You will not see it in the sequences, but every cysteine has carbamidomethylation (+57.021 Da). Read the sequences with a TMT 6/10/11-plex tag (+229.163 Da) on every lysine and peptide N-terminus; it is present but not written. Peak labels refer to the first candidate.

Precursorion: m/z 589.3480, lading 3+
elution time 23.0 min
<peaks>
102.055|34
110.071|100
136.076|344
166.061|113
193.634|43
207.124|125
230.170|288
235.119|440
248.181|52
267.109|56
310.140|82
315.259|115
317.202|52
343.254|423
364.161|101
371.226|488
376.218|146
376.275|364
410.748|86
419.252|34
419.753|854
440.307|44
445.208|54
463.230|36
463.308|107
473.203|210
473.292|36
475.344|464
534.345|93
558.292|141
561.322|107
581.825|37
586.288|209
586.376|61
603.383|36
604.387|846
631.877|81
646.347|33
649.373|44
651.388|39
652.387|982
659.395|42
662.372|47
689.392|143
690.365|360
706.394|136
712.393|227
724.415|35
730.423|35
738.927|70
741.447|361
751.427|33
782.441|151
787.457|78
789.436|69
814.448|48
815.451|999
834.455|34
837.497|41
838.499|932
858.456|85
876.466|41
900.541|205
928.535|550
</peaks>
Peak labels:
ion	m/z
y1 +K	376.275
y2 +V	475.344
y3 +E	604.387
y4 +H	741.447
y4(2+)	371.226
y5 +P	838.499
y5(2+)	419.753
y10(2+)	712.393
b1 +L	343.254
b2 +P	440.307
b4 +PD	652.387
b5 +Y	815.451
b6 +I	928.535
b8(2+) +PH	581.825
b9(2+) +E	646.347
y3-H2O	586.376
y4-NH3	724.415
y5-H2O(2+)	410.748
a1	315.259
a5	787.457
a6	900.541
int PH-CO	207.124
int PH	235.119
int HE	267.109
int PPD	310.140
int PHE	364.161
int PHEV	463.230
int PPDY	473.203
int PPDYI	586.288
immonium E	102.055
immonium H	110.071
immonium Y	136.076
whole tag	230.170
Leading candidate: LPPDYIPHEVK
Estimated probability: 99%
Modifications: only the fixed ones | Chemical formula: C78[13C]8H134N16[15N]2O21 | Backbone bonds with an ion: 9 of 10 | Protein match: Dynein axonemal heavy chain 8 (DNAH8, Q96JB1)

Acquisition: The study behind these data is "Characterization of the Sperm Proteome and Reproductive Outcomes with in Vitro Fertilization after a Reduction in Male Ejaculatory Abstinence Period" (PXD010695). Organism(s): Homo sapiens. Experimental condition: material: sperm from semen; clinical group: normal. Cleaved with trypsin. Instrument used: Orbitrap Fusion. Fragmentation used: HCD.